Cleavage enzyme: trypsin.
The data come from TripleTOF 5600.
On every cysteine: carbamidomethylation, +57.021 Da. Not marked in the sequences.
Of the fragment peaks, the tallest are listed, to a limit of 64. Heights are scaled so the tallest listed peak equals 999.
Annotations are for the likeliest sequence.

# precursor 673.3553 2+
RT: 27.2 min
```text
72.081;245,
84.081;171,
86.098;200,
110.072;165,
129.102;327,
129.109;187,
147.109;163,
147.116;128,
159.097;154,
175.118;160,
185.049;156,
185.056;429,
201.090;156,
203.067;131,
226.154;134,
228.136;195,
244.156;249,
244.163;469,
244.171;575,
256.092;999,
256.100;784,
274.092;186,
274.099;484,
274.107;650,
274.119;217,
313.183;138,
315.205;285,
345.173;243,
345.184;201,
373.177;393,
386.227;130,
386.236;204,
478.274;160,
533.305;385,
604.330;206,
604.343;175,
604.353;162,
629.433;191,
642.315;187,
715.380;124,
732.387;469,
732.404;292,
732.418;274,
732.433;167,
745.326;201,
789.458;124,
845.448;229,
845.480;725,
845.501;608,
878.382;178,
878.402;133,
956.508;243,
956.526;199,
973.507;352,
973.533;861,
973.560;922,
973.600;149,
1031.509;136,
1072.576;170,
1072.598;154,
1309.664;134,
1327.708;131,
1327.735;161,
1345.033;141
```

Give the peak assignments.
y2+ +PK 244.163
y3+ +A 315.205
y4+ +A 386.236
y5+ +F 533.305
y6+ +A 604.343
y7+ +Q 732.404
y8+ +L 845.480
y9+ +Q 973.560
y10+ +V 1072.598
b2+ +DS 203.067
b3+ +A 274.107
b4+ +V 373.177
b10+ 1031.509
y1-H2O+ 129.102
y2-H2O+ 226.154
y7-NH3+ 715.380
y9-NH3+ 956.526
b2-H2O+ 185.056
b3-H2O+ 256.092
a4+ 345.173
int. LQA 313.183
imm(V) 72.081
imm(K-NH3) 84.081
imm(L/I) 86.098

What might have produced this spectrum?
DSAVQLQAFAAPK
Posterior probability: 0.99

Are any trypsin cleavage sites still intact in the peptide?
None.

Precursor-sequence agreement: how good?
Theory gives m/z 673.3592; the error is then -5.7 ppm.

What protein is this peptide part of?
DUF3710 domain-containing protein (D3105_17590, A0A423UY07), residues 99 to 111 (other genes whose proteins hold it: 1).